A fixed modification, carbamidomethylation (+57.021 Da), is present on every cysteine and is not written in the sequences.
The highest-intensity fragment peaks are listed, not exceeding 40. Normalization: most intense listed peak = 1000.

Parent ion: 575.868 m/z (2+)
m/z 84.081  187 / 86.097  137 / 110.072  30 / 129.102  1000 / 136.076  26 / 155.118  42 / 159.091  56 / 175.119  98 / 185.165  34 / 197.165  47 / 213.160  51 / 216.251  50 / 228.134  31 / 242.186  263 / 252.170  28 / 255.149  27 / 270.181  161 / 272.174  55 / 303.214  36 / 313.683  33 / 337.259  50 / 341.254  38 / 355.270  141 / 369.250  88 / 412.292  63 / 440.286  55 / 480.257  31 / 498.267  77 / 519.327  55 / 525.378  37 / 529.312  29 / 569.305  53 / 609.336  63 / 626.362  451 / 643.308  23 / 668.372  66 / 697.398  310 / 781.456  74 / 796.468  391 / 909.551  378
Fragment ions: 84.081 immonium K-NH3, 86.097 immonium L/I, 129.102 y1-H2O, 185.165 int IV-CO, 213.160 int IV, 242.186 b2, 303.214 y2, 313.683 y5++, 337.259 b3-H2O, 341.254 int KIV, 355.270 b3, 412.292 int KIVA, 480.257 int PPER, 519.327 y9++, 525.378 b5, 529.312 y4, 609.336 y5-NH3, 626.362 y5, 697.398 y6, 796.468 y7, 909.551 y8
Leading candidate: IKIVAPPERK
Assignment confidence: 0.99
Runners-up: none close
Backbone bonds with an ion: 7 of 9
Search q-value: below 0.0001
Neutral mass: 1149.721 Da
Stretches of unproven order: P7-E8, R9-K10

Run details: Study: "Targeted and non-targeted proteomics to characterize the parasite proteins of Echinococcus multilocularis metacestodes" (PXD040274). Material from Echinococcus multilocularis was analysed. Digestion: trypsin. Fragmentation: HCD.